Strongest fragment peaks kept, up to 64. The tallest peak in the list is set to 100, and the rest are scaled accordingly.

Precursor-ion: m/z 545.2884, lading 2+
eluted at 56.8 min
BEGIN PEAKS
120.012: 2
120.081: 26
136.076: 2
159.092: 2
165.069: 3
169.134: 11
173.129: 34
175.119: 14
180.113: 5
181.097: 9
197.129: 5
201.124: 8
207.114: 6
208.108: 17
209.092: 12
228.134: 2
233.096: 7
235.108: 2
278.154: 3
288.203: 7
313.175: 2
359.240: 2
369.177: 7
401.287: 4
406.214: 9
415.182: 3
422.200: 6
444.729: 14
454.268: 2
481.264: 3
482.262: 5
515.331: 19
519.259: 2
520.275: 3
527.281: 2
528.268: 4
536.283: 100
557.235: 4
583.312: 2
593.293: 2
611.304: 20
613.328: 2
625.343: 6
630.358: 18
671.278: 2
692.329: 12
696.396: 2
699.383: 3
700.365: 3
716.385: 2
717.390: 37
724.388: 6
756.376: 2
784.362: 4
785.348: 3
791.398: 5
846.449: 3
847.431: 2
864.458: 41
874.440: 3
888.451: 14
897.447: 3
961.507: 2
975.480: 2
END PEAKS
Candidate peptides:
  QPFSDNLLR	near certain
Modifications: none | Chemical formula: C48H76N14O15 | Calculated mass: 1088.5615 Da | Explained intensity: 59% | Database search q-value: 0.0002 | Measured neutral mass: 1088.562 Da
Ions assigned:
mz,ion
120.081,imm F
175.119,y(1)
207.114,FS-CO internal
208.108,b(2)-H2O
209.092,b(2)-NH3
228.134,NL internal
235.108,FS internal
288.203,y(2)
401.287,y(3)
481.264,y(8)++
515.331,y(4)
536.283,prec-H2O++
557.235,b(5)-H2O
613.328,y(5)-NH3
630.358,y(5)
671.278,b(6)-H2O
699.383,y(6)-H2O
700.365,y(6)-NH3
717.390,y(6)
784.362,b(7)-H2O
785.348,b(7)-NH3
846.449,y(7)-H2O
847.431,y(7)-NH3
864.458,y(7)
897.447,b(8)-H2O
961.507,y(8)

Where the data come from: The sample material stems from Moorella thermoacetica ATCC 39073. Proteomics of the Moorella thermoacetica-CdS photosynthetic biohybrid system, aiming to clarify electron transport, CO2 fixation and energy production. Sample conditions: strain: ATCC 39073. Protein digestion was performed with trypsin. MS2 spectra: HCD, acquired on Orbitrap Fusion Lumos.